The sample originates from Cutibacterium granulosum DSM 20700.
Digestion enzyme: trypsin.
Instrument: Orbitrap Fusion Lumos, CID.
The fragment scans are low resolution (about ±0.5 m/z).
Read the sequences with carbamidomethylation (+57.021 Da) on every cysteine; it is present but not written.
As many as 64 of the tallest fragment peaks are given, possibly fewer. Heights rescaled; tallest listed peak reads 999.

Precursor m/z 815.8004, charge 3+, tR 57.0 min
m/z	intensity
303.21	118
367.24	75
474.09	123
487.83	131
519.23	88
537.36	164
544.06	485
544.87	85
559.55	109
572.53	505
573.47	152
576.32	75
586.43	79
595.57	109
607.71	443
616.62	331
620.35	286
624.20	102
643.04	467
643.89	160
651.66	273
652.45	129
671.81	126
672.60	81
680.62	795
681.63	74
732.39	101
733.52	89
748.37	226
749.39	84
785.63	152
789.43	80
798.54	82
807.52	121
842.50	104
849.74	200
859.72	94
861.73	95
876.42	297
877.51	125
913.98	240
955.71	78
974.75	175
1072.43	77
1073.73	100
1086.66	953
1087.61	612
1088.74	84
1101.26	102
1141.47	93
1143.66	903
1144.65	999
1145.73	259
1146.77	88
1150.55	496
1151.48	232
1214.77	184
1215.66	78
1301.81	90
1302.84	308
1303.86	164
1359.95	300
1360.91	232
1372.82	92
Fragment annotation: y3 at 303.21; b9 2+ at 487.83; y5 at 519.23; b10 2+ at 537.36; y10 2+ at 544.06; y11 2+ at 572.53; y12 2+ or b12-H2O 2+ at 607.71; b12 2+ at 616.62; y6 at 620.35; y13 2+ or y19 3+ at 651.66; b14 2+ at 680.62; y7 at 748.37; y7 M+1 at 749.39; b16 2+ at 785.63; b17 2+ at 849.74; b8 at 861.73; y8 at 876.42; y8 M+1 at 877.51; b18 2+ at 913.98; b9 at 974.75; b21 2+ at 1072.43; b10 at 1073.73; y10 at 1086.66; y10 M+1 at 1087.61; y11 at 1143.66; b11 at 1144.65; b11 M+1 at 1145.73; b23 2+ at 1150.55; y12 at 1214.77; y12 M+1 at 1215.66; y13 at 1301.81; b13 at 1302.84; b13 M+1 at 1303.86; b14 at 1359.95; b14 M+1 at 1360.91; y14 at 1372.82
Assignment: LGLPLRNPIVASAGPIQQTTDGVK (0.99)
Modified residues: none
Formula: C108H185N31O33
Calculated monoisotopic mass: 2444.3751 Da
Precursor error: +1.7 ppm
Matched intensity: 77%
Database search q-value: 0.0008
Protein match: Dihydroorotate dehydrogenase 2 (H641_03812, U1FC64)
Stretches of unproven order: L1-P8, P15-I16, T20-D21, G22-V23